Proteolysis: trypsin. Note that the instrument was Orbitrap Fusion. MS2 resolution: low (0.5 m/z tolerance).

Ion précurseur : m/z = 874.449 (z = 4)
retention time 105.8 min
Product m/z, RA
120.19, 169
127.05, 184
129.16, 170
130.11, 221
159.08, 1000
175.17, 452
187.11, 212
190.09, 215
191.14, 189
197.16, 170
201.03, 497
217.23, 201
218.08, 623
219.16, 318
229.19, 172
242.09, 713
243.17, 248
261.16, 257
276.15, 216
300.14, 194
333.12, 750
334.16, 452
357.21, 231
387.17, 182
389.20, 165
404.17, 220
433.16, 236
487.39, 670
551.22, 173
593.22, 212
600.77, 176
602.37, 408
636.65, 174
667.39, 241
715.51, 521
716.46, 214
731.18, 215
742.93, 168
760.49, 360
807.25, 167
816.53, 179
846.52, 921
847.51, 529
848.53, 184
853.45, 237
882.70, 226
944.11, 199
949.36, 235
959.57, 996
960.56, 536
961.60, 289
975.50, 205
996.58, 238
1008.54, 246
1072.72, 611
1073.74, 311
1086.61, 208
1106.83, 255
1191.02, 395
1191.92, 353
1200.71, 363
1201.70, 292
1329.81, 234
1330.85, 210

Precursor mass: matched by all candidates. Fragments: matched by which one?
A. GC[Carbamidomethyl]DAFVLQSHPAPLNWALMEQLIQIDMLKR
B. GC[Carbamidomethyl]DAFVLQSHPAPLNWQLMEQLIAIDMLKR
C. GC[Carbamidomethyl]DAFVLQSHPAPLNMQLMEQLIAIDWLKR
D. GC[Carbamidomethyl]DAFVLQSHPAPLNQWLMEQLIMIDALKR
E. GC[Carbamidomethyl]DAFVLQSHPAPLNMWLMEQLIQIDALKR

Choice D (GC[Carbamidomethyl]DAFVLQSHPAPLNQWLMEQLIMIDALKR). Count of matched b and y ions: 9 for A, 18 for B, 11 for C, 21 for D and 14 for E.

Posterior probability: 99%
Ions assigned: y1 (175.17) | y4 (487.39) | y5 (602.37) | y6 (715.51) | y7 (846.52) | y8 (959.57) | y9 (1072.72) | y10 (1200.71) | y11 (1329.81) | y12^2 (731.18) | y18^2 (1106.83) | y20^2 (1191.02) | y24^3 (949.36) | b2 (218.08) | b3 (333.12) | b4 (404.17) | b5 (551.22) | b5^2 (276.15) | a2 (190.09) | imm. F (120.19) | imm. W (159.08) | y6 iso1 (716.46) | y7 iso1 (847.51) | y8 iso1 (960.56) | y9 iso1 (1073.74) | y10 iso1 (1201.70) | y11 iso1 (1330.85)